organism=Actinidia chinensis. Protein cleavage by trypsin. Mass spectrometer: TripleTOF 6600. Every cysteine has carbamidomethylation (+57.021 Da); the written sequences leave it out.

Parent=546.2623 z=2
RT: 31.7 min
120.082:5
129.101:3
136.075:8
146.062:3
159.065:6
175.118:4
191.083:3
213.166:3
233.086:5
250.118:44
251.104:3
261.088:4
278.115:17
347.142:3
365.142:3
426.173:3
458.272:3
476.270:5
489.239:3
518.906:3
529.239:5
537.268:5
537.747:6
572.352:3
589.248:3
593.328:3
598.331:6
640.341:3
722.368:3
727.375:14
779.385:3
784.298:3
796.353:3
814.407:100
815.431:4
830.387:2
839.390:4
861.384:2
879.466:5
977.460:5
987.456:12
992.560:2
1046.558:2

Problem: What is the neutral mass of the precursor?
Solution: 1090.510 Da; that is (m/z − 1.00728) times 2.

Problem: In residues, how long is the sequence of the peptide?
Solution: It has 8 residues.

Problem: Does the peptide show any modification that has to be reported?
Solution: None.

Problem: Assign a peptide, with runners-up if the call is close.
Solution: NYSEYLFR
Probability correct: 0.99
Could also be: none in contention

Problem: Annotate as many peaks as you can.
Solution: F immonium 120.082 | Y immonium 136.075 | y(1)+ 175.118 | a(2)+ 250.118 | int(YS) 251.104 | b(2)-NH3+ 261.088 | b(2)+ 278.115 | b(3)+ 365.142 | y(7)++ 489.239 | precursor-NH3++ 537.747 | y(4)+ 598.331 | y(5)+ 727.375 | y(6)+ 814.407 | y(7)+ 977.460

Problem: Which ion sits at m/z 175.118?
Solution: The ion at m/z 175.118 is y(1)+, corresponding to the last residue (R), charge 1+.

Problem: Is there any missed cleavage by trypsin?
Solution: No.

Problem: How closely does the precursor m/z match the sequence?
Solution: The calculated m/z equals 546.2615; accordingly, the error equals +1.5 ppm.